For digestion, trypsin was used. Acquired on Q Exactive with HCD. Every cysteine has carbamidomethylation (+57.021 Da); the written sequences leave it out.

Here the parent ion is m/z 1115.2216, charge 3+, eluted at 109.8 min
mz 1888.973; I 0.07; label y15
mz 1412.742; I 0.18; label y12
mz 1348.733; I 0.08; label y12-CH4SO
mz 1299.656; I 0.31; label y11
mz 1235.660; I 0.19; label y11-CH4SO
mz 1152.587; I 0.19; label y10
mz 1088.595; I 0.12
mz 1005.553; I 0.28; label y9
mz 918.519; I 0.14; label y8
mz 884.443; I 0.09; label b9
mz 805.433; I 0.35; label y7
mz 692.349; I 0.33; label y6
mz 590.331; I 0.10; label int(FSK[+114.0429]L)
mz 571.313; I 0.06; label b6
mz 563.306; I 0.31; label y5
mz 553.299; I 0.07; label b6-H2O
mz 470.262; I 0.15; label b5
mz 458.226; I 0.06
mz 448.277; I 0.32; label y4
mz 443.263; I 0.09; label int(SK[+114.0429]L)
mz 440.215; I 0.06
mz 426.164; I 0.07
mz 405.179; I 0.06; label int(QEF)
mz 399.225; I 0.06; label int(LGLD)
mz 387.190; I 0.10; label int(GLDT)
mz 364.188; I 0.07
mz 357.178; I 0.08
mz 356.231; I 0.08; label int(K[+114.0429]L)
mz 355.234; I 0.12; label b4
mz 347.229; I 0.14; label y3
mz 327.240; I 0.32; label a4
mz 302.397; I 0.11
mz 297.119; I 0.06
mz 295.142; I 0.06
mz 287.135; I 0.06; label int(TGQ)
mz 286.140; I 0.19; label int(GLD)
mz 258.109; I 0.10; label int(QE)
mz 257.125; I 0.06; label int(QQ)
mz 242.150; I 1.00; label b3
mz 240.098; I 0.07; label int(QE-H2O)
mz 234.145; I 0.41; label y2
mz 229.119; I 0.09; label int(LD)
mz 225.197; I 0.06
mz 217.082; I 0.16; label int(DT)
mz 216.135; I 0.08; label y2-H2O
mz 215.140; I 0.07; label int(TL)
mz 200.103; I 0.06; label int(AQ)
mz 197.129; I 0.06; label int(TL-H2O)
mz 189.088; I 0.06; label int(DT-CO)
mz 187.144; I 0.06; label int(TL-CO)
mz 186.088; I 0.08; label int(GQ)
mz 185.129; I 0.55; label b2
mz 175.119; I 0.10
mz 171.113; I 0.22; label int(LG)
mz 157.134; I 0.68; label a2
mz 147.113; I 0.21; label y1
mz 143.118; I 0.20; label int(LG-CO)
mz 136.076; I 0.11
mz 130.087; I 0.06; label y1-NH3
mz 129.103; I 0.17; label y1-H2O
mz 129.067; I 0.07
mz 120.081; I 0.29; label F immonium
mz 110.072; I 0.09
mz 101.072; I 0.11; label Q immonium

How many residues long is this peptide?
Peptide length = 29 residues.

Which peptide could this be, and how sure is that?
ALGLDTGQQQDAQEFSK[+114.0429]LFM[+15.9949]SLLEDTLSK [0.99]